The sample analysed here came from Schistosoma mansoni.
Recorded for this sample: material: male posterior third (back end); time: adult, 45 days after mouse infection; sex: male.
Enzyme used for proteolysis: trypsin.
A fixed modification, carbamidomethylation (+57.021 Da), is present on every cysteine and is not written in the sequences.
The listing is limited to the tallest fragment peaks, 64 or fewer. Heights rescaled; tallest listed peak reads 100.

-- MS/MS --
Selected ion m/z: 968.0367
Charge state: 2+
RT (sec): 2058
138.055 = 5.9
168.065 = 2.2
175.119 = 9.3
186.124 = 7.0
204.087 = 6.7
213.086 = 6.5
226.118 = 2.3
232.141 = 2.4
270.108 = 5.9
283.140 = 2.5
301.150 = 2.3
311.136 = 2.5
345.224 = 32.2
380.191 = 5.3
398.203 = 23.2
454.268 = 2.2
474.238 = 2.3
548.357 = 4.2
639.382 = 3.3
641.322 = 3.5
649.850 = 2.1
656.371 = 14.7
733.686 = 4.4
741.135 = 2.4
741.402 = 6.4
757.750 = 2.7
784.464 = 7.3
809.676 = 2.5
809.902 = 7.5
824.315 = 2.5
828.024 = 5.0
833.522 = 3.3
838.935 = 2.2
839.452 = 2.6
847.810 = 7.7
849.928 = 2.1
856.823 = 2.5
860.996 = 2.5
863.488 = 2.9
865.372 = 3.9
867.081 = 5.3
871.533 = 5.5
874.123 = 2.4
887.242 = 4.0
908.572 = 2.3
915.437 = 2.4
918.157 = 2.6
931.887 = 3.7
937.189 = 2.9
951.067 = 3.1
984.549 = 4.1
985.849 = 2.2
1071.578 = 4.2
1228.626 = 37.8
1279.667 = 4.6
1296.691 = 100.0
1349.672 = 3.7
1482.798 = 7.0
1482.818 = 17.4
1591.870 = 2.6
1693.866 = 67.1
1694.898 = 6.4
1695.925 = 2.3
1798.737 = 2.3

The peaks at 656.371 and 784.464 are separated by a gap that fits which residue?
The separation is 128.093, consistent with lysine (K) at residue mass 128.095.

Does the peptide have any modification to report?
No modification to report.

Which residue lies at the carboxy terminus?
Arginine [R].

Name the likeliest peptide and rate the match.
KIPDGKPQSAEKPVDIGR 99%

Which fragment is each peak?
y1 175.119, internal-GK 186.124, internal-PD 213.086, internal-PQ 226.118, y2 232.141, internal-PDG 270.108, internal-DGK 301.150, y3 345.224, internal-PDGK 398.203, b4 454.268, b6 639.382, internal-PQSAEK 641.322, y6 656.371, y14++ 741.402, y7 784.464, y16-NH3++ 838.935, y9 984.549, y10 1071.578, y12-NH3 1279.667, y12 1296.691

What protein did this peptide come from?
Putative methionyl-tRNA synthetase (G4V705), residues 118 to 135.

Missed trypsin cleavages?
1; cleavage was missed after K1.

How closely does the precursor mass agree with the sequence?
We calculate m/z 968.0365, so the error is +0.2 ppm.

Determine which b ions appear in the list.
b4 and b6.